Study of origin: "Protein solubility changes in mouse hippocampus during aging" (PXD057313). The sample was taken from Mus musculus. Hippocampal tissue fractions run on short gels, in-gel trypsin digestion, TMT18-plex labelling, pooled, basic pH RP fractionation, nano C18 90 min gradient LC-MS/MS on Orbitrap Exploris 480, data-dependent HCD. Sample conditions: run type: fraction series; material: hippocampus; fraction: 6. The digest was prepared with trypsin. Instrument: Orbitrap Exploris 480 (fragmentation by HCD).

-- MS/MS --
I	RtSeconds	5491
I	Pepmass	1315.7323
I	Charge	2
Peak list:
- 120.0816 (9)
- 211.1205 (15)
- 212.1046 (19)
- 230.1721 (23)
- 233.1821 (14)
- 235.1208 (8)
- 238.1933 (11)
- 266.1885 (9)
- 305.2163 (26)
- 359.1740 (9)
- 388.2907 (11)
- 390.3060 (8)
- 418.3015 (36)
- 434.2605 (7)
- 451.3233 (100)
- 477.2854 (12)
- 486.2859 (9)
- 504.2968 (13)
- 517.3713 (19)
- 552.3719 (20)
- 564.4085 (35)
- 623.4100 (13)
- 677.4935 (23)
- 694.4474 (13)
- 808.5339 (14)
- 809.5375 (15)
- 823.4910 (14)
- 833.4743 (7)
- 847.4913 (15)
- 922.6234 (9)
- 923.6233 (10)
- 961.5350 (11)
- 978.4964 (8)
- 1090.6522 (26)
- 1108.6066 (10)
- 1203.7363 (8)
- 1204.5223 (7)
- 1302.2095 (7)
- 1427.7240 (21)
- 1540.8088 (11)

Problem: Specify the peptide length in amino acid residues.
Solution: Peptide length = 19 residues.

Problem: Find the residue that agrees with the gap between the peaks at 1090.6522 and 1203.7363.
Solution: Observed 113.0841, residue mass 113.0841, matched to leucine or isoleucine (L/I).

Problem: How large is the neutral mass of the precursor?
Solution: 2629.450 Da, from (m/z − 1.00728) × 2.

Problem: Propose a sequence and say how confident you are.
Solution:
* [TMTpro]-LVSQDNFGFDLPAVEAATK[TMTpro] [99%]

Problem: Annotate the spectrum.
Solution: {"120.08": "imm(F)", "305.22": "cleaved tag", "390.31": "a1", "418.30": "b1", "451.32": "y1", "517.37": "b2", "552.37": "y2", "623.41": "y3", "694.45": "y4", "823.49": "y5", "847.49": "b5", "961.54": "b6", "1090.65": "y8", "1108.61": "b7", "1203.74": "y9", "1427.72": "b10", "1540.81": "b11"}

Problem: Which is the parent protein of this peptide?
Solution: Spectrin beta chain, non-erythrocytic 1 (Sptbn1, Q62261), residues 444 to 462.